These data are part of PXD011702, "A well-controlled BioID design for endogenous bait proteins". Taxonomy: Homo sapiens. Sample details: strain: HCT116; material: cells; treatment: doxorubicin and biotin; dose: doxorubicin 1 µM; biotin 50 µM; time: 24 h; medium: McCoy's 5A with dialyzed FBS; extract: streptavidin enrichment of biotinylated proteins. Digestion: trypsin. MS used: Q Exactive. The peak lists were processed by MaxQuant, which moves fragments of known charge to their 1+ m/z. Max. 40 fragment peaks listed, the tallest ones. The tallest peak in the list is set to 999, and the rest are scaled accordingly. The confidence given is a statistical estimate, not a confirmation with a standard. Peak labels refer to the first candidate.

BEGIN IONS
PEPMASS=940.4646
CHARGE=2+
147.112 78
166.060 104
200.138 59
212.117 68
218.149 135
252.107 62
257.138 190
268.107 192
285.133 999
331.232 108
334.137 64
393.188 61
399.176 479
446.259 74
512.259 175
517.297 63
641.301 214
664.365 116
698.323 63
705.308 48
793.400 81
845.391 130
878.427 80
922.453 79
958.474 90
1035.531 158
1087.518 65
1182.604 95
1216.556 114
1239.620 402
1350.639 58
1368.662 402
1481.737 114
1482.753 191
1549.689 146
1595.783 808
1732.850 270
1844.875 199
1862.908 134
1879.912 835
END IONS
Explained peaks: y1 (147.112), y2-18 (200.138), y2 (218.149), int(HN) (252.107), a2 (257.138), b2 (285.133), y3 (331.232), int(EGF) (334.137), b3 (399.176), y4 (446.259), b4 (512.259), y5 (517.297), b5 (641.301), y6 (664.365), b6 (698.323), y7 (793.400), b7 (845.391), y8 (922.453), b8 (958.474), y9 (1035.531), b9 (1087.518), y10 (1182.604), b10 (1216.556), y11 (1239.620), y12 (1368.662), y13 (1481.737), b13 (1549.689), y14 (1595.783), y15 (1732.850), precursor (1879.912)
Suggested sequence: FHNLEGFLEEFADIAK [near certain]
Modifications: none
Chemical formula: C88H126N20O26
Monoisotopic mass: 1878.9152 Da
Bonds covered: 15 of 15
Protein match: Chromodomain-helicase-DNA-binding protein 4 (CHD4, Q14839)
Protein's organism: Homo sapiens
Stretches of unproven order: none